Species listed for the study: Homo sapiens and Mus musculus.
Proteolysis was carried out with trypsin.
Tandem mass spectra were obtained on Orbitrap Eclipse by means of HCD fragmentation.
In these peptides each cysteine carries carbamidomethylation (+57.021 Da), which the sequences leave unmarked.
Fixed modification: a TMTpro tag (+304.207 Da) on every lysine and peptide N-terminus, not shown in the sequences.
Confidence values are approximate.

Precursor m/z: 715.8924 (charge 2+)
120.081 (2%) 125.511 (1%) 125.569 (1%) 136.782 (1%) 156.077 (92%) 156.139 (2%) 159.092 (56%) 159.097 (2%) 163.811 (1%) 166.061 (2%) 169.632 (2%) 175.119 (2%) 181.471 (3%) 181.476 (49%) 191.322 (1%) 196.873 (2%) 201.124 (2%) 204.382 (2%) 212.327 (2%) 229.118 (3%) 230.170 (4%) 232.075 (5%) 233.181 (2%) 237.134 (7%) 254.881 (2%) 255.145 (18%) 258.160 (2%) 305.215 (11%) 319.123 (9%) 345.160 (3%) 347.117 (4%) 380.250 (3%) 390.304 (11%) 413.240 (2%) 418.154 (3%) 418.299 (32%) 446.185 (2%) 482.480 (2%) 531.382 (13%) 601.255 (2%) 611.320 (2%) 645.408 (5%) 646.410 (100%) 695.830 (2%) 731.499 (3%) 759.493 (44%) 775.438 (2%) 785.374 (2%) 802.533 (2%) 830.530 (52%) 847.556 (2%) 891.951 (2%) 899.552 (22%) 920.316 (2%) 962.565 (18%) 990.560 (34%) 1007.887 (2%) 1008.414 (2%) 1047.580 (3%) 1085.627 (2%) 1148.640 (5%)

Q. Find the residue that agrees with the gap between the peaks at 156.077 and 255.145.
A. The gap comes to 99.068. The residue that fits is valine (V), residue mass 99.068.

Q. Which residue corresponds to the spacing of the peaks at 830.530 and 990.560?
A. They sit 160.030 apart, and that matches cysteine (C) with carbamidomethylation (residue mass 160.031).

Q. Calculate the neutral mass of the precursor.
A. That works out to 1429.770 Da: (m/z − 1.00728) × 2.

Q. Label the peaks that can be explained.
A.
y1: 156.077
Imm-W: 159.092
internal LD-CO: 201.124
internal LD: 229.118
internal AC: 232.075
y2-H2O: 237.134
y2: 255.145
cleaved tag: 305.215
internal CW-CO: 319.123
internal IAC: 345.160
internal CW: 347.117
a1: 390.304
internal LDIA: 413.240
internal ACW: 418.154
b1: 418.299
internal CWV: 446.185
b2: 531.382
y4: 601.255
b3: 646.410
a4: 731.499
b4: 759.493
y6: 785.374
a5: 802.533
b5: 830.530
a6: 962.565
b6: 990.560

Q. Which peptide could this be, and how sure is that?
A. ILDIACWVH
Posterior probability: 0.99

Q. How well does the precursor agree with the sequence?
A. The theoretical value, m/z 715.8929, yields a relative error of -0.7 ppm.

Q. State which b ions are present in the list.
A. b1, b2, b3, b4, b5 and b6.